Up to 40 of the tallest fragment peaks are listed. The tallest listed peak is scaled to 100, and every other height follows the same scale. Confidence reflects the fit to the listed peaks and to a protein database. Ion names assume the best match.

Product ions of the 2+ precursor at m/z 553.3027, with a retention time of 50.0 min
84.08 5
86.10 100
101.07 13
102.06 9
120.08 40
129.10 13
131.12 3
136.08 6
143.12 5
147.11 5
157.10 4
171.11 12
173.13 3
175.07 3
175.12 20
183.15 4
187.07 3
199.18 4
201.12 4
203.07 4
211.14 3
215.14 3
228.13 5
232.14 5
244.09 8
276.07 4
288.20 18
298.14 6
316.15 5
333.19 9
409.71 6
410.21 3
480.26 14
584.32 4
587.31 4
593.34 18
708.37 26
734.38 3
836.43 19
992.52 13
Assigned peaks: 86.10 [immonium L/I] | 101.07 [immonium Q] | 120.08 [immonium F] | 129.10 [internal-GV-CO] | 143.12 [a2] | 157.10 [internal-GV] | 171.11 [b2] | 175.12 [y1] | 228.13 [internal-VQ] | 232.14 [y2] | 244.09 [internal-QD] | 333.19 [y3] | 409.71 [y7-H2O 2+] | 480.26 [y4] | 593.34 [y5] | 708.37 [y6] | 836.43 [y7] | 992.52 [y9]
Best match: LGVQDLFTGR, secure
Calculated monoisotopic mass: 1104.5928 Da | Mass error: -1.7 ppm | Share of listed intensity explained: 76% | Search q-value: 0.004 | Precursor neutral mass: 1104.591 Da | Specificity: one end was not made by the enzyme | Order not shown by the fragments: none

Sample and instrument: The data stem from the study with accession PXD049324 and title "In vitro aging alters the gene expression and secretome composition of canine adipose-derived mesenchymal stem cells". The specimen is from Canis lupus familiaris. Cleaved with trypsin. What were the spectra measured on? Q Exactive Plus.